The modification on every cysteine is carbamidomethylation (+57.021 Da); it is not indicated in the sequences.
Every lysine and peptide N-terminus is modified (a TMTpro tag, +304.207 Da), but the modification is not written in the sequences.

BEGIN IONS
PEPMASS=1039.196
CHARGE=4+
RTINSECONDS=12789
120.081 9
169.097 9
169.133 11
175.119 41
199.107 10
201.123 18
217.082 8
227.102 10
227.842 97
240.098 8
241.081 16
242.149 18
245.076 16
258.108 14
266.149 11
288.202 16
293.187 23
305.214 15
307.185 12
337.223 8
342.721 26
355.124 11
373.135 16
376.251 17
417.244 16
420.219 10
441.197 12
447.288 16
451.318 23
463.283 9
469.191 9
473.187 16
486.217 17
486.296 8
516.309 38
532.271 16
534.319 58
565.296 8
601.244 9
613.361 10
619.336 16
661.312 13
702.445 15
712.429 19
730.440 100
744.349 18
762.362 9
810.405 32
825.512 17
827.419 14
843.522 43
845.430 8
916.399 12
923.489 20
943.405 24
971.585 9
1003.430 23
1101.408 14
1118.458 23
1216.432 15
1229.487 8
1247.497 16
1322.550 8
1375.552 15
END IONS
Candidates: {"AAS[+79.9663]PVLQEDIDIEGVQSEGQDNGAEDSGDT[+79.9663]EDELR selected as M+1": 0.50, "AASPVLQEDIDIEGVQS[+79.9663]EGQDNGAEDSGDT[+79.9663]EDELR selected as M+1": 0.45}
Same sequence; the site is what is uncertain.
Source protein: DNA repair protein XRCC1 (XRCC1, P18887)
Taxon: Homo sapiens
Interpreted peaks under the best match:
y1: 175.119
y2: 288.202
y3: 417.244
y4: 532.271
y5: 661.312
y9: 1101.408
y10: 1216.432
b1: 376.251
b2: 447.288
b5: 810.405
b6: 923.489
y6-H3PO4: 744.349
y8-H3PO4: 916.399
y9-H3PO4: 1003.430
y10-H3PO4: 1118.458
y11-H3PO4: 1247.497
y13-H3PO4: 1375.552
b3-H3PO4: 516.309
b4-H3PO4: 613.361
b5-H3PO4: 712.429
b6-H3PO4: 825.512
GAE-H2O internal: 240.098
GAE internal: 258.108
QED-H2O internal: 355.124
QED internal: 373.135
EDID internal: 473.187
LQED internal: 486.217
cleaved tag: 305.214

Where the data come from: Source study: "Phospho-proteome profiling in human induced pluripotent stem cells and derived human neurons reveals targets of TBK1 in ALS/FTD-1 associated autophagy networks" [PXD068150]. Organism of origin: Homo sapiens. Experimental condition: method: TMTpro 18-plex, Orbitrap HCD MS2. Cleaved with trypsin. Precursor fragmentation: HCD.